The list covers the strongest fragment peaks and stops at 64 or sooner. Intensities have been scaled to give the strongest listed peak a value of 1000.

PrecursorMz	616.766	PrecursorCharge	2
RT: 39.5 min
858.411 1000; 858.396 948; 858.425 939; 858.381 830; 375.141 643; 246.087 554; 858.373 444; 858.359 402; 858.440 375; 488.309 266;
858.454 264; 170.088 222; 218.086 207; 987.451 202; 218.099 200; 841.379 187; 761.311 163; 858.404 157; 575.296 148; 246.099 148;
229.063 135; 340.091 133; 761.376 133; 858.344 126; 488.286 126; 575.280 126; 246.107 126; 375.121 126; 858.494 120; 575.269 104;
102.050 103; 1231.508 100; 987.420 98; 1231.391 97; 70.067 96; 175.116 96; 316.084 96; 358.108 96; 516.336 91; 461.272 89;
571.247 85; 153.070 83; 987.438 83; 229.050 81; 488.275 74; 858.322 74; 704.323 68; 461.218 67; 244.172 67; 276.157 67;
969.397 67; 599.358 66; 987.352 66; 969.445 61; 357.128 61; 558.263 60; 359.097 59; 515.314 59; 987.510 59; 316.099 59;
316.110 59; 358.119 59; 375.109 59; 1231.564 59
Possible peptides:
1. NMEPGENGQTR	very strong
PTMs: none
Elemental formula: C47H77N17O20S
Calculated mass: 1231.5251 Da
Share of listed intensity explained: 24%
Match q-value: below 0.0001
Protein: Large ribosomal subunit assembly factor BipA (bipA, A5VJ78)
Observed mass: 1231.517 Da
Residues whose order the peaks leave open: N1-M2, N7-Q9
Peaks accounted for:
175.116,y1
276.157,y2
575.296,y5
704.323,y6
761.376,y7
858.404,y8
987.451,y9
246.087,b2
375.141,b3
558.263,y5-NH3
841.379,y8-NH3
969.445,y9-H2O
229.063,b2-NH3
357.128,b3-H2O
358.108,b3-NH3
218.099,a2
70.067,immonium P

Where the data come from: Sample conditions: organism: Lactobacillus reuteri; strain: ATCC 23272; material: cell pellet; time: 60 h growth; medium: MRS broth, anaerobic. Digestion enzyme: trypsin. Measured on TripleTOF 5600.